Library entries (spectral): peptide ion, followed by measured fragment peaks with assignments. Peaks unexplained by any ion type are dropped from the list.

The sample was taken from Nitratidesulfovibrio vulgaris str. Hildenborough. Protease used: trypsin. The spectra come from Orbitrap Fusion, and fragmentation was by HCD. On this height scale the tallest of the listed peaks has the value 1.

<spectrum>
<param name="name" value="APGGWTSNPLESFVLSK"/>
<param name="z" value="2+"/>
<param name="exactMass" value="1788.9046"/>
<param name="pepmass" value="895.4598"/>
<mass>120.081 141.103 147.113 155.082 169.098 212.104 216.134 234.146 283.141 347.230 398.184 441.225 446.300 469.222 673.359 680.399 753.336 771.347 809.442 859.942 886.461 1019.579 1110.523 1133.625 1179.545 1220.661 1321.705 1621.836</mass>
<intensity>0.079 0.226 0.156 0.056 0.086 0.095 0.057 0.445 0.064 0.461 0.258 0.320 0.187 0.271 0.090 0.324 0.069 0.215 0.215 0.318 0.088 1.000 0.070 0.262 0.071 0.358 0.481 0.151</intensity>
<ann>"imm(F)" "a2" "y1" "internal PG" "b2" "internal NP" "y2-H2O" "y2" "b4" "y3" "internal PGGW" "a5" "y4" "b5" "internal PLESFV" "y6" "b8-H2O" "b8" "y7" "y16^2" "p-H2O^2" "y9" "b11" "y10" "b12-H2O" "y11" "y12" "y15"</ann>
</spectrum>
Conf.: firm